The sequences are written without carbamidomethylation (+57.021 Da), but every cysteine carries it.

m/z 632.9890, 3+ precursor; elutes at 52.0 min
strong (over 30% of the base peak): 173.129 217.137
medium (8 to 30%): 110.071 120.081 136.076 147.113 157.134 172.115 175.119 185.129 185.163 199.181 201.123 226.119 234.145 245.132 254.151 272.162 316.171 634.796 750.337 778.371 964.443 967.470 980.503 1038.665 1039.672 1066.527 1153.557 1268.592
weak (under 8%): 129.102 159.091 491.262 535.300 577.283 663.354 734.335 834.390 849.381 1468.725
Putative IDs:
1) MIALSIDSVED(-18.01)HLAWSK (about even)
2) MIALSIDSVE(-18.01)DHLAWSK (less likely)
These differ only in where the modification sits.
Fragment matches for the leading candidate: 217.137 (a2), 173.129 (int(LS-CO)), 1268.592 (y11), 185.129 (int(IA)), 245.132 (b2), 157.134 (int(IA-CO)), 967.470 (y8), 201.123 (int(LS)), 1153.557 (y10), 316.171 (b3), 234.145 (y2), 1066.527 (y9), 272.162 (int(ALS)), 254.151 (int(ALS-H2O)), 147.113 (y1), 110.071 (immonium H), 634.796 (y11++), 159.091 (immonium W), 129.102 (y1-H2O), 491.262 (y4), 1468.725 (y13), 577.283 (y10++)

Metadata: In terms of species, the sample is from Bos taurus. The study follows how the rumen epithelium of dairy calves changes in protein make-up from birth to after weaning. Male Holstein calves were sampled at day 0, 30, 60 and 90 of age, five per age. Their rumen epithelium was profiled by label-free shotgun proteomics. Recorded for this sample: strain: Holstein; material: rumen epithelium. Proteins were subjected to digestion with trypsin. Peptides were fragmented with HCD and the spectra were recorded on Q Exactive HF.